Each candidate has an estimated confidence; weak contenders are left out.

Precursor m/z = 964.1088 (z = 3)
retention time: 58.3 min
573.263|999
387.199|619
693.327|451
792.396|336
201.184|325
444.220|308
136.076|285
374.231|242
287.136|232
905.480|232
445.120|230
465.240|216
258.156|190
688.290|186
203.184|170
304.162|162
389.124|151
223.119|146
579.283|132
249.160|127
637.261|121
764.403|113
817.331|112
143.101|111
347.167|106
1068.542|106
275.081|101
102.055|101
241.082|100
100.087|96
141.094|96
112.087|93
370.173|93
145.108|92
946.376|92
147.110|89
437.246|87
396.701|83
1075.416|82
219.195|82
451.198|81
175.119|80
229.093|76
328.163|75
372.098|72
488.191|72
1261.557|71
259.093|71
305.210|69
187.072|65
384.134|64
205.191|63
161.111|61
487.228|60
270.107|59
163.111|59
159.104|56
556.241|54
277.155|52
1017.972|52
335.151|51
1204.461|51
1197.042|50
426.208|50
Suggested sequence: [iTRAQ8plex]-C[Carbamidomethyl]NNVLYIRGVEEEEEDGEM[Oxidation]RE, 0.90
PTMs: an iTRAQ 8-plex tag on the N-terminus, carbamidomethylation on C1 and oxidation on M19 | Formula: C111[13C]7H188N33[15N]O46S2 | Intensity explained: 55% | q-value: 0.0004 | Neutral mass: 2889.305 Da
Ions assigned:
573.263|999 [y5-CH4SO]
387.199|619 [y3-CH4SO]
693.327|451 [b3]
792.396|336 [b4]
201.184|325 [?]
444.220|308 [?]
136.076|285 [Y immonium]
374.231|242 [?]
287.136|232 [y2-NH3]
905.480|232 [b5]
445.120|230 [?]
465.240|216 [b1]
258.156|190 [?]
688.290|186 [y6-CH4SO]
203.184|170 [?]
304.162|162 [y2]
389.124|151 [?]
223.119|146 [?]
579.283|132 [b2]
249.160|127 [?]
637.261|121 [y5]
764.403|113 [a4]
817.331|112 [y7-CH4SO]
143.101|111 [?]
347.167|106 [?]
1068.542|106 [b6]
275.081|101 [?]
102.055|101 [E immonium]
241.082|100 [?]
100.087|96 [?]
141.094|96 [?]
112.087|93 [R-NH3 immonium]
370.173|93 [?]
145.108|92 [?]
946.376|92 [y8-CH4SO]
147.110|89 [?]
437.246|87 [a1]
396.701|83 [?]
1075.416|82 [y9-CH4SO]
219.195|82 [?]
451.198|81 [y3]
175.119|80 [?]
229.093|76 [?]
328.163|75 [int NNV]
372.098|72 [?]
488.191|72 [?]
1261.557|71 [?]
259.093|71 [?]
305.210|69 [whole tag]
187.072|65 [?]
384.134|64 [?]
205.191|63 [?]
161.111|61 [?]
487.228|60 [?]
270.107|59 [?]
163.111|59 [?]
159.104|56 [?]
556.241|54 [?]
277.155|52 [?]
1017.972|52 [?]
335.151|51 [?]
1204.461|51 [y10-CH4SO]
1197.042|50 [?]
426.208|50 [?]

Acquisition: Source species: Rattus rattus. Experimental condition: material: INS-1E insulinoma cells; strain: INS-1E. The protease used was trypsin. The instrument in this experiment was LTQ Orbitrap Velos; ions were fragmented by HCD.